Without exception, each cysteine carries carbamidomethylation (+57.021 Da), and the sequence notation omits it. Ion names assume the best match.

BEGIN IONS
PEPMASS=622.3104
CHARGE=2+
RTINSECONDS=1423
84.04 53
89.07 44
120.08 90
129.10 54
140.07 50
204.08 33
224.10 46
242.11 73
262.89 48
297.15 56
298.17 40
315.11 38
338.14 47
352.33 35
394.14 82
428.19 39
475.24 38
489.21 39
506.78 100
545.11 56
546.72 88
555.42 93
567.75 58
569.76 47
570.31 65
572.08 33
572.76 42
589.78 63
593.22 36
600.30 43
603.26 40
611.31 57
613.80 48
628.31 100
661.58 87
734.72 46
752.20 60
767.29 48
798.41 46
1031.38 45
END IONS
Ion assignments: {"84.04": "imm Q-NH3", "204.08": "a2", "315.11": "b3-H2O", "428.19": "b4-H2O", "506.78": "y9 2+", "613.80": "parent-NH3 2+", "628.31": "y5", "798.41": "y7"}
Rank 1: ACTLGLSHTQR [90%]
Modified residues: only the fixed ones
Molecular formula: C50H86N18O17S
Calculated monoisotopic mass: 1242.6139 Da
Mass error: -6.2 ppm
Intensity explained: 21%
Cleavages seen: 3 of 10
Measured neutral mass: 1242.606 Da

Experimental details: Biological source: Haloferax mediterranei ATCC 33500. Conditions of this sample: strain: R-4 (ATCC 33500); material: membrane fraction (detergent micelles); genotype: wild type; treatment: anaerobic with 50 mM nitrate (denitrifying); time: 6 days anaerobic incubation; medium: 20% salt water with 0.5% yeast extract; extract: Triton X-100 solubilised membrane proteins; method: reversed-phase peptide LC, positive ESI QTOF, Auto MS/MS. Protease: trypsin. The fragments were produced by CID.